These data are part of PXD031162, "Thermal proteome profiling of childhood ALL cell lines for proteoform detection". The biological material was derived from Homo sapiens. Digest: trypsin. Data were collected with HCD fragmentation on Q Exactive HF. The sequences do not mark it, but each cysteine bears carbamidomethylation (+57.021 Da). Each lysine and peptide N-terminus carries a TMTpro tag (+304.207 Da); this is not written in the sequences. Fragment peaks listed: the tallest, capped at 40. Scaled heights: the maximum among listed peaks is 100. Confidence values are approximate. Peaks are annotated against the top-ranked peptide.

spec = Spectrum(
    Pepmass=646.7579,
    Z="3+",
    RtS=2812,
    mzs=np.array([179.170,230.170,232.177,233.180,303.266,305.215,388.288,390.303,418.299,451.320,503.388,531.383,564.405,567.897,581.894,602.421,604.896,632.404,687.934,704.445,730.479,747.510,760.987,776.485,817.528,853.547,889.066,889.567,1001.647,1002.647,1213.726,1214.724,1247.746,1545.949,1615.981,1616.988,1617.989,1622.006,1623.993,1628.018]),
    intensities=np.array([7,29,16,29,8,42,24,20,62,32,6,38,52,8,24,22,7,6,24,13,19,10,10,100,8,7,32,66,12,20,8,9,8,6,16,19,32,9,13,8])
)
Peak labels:
451.32,y1 +K
564.41,y2 +L
776.49,y4 +PD
604.90,y5++ +K
704.45,y7++ +AQ
760.99,y8++ +I
418.30,b1 +L
531.38,b2 +I
602.42,b3 +A
730.48,b4 +Q
581.89,b5++ +K
687.93,b7++ +PD
390.30,a1
503.39,a2
632.40,int. AQK
305.22,intact tag
Sequence: LIAQKPDLK, probability 0.99
Mods: only the fixed ones | Elemental formula: C71[13C]21H159N15[15N]6O22 | Calculated monoisotopic mass: 1937.2495 Da | Error: +1.2 ppm | Intensity explained: 54% | Species: Homo sapiens | Measured neutral mass: 1937.252 Da | Order taken from the database: P6-D7